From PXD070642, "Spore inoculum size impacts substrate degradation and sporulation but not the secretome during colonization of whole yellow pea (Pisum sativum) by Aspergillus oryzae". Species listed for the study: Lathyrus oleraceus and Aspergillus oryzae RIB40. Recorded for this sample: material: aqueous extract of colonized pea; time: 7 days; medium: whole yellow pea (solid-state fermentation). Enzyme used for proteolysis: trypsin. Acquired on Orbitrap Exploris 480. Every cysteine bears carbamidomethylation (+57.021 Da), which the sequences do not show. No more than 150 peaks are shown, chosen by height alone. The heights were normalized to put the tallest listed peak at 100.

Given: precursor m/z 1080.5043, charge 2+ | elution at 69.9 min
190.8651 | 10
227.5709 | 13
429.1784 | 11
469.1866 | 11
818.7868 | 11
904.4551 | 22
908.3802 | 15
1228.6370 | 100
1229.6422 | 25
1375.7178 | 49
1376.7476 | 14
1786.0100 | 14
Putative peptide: FSDYNSAFPAGVNVAATWDK (toss-up)
Precursor neutral mass: 2158.994 Da
Fragment assignments: y8 (904.4551) | y12 (1228.6370) | y12 iso1 (1229.6422) | y13 (1375.7178)